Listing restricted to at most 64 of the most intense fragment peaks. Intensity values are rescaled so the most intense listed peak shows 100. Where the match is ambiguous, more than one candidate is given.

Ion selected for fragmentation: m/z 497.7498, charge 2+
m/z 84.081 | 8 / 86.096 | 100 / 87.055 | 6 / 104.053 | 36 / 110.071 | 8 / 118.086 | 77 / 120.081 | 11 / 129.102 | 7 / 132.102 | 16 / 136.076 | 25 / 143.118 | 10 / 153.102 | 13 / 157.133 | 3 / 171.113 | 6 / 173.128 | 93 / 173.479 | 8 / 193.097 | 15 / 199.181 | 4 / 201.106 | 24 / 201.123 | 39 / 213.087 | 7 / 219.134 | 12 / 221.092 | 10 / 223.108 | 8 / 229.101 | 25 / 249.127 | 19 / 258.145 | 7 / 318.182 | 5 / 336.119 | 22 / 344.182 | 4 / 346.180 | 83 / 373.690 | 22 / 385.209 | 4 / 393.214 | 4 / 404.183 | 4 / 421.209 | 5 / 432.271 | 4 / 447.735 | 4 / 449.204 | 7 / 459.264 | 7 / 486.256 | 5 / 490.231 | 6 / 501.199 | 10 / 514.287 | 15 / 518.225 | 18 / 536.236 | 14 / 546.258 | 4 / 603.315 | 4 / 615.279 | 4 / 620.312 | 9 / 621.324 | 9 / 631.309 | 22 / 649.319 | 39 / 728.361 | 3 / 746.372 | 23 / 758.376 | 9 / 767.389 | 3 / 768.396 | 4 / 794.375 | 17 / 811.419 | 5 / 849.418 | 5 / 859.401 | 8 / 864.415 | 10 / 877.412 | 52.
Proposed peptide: SLGYDLPMV
How sure: very strong, 99%
PTMs: none; Chemical formula: C45H71N9O14S; Theoretical neutral mass: 993.4841 Da; Mass error: +0.9 ppm; Explained intensity: 77%; Bond coverage: 7 of 8; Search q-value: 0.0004; Protein: Spectrin alpha chain, non-erythrocytic 1 (SPTAN1, Q13813); Taxon: Homo sapiens; Order taken from the database: S1-L2
Explained peaks:
- y1, 118.086
- y2, 249.127
- y3, 346.180
- y4, 459.264
- y7, 794.375
- b2, 201.123
- b3, 258.145
- b4, 421.209
- b5, 536.236
- b6, 649.319
- b7, 746.372
- b8, 877.412
- b5-H2O, 518.225
- b6-H2O, 631.309
- b7-H2O, 728.361
- b8-H2O, 859.401
- a2, 173.128
- a4, 393.214
- a6, 621.324
- a8, 849.418
- LG-CO internal, 143.118
- LG internal, 171.113
- GY-CO internal, 193.097
- PM-CO internal, 201.106
- GY internal, 221.092
- PM internal, 229.101
- GYD internal, 336.119
- LGYD internal, 449.204
- immonium L/I, 86.096
- immonium M, 104.053
- immonium Y, 136.076

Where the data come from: organism=Homo sapiens. Recorded for this sample: run type: fraction series; strain: SK-N-MC expressing HLA-A*02:01; material: cells; health: Ewing sarcoma; treatment: interferon gamma; dose: 100 IU/mL; time: 24 h; extract: HLA class I peptides (bb7.2 immunoprecipitation); fraction: 8. No protease digestion was performed before the peptides were measured. The measurements used Orbitrap Fusion as the mass spectrometer and HCD for fragmentation.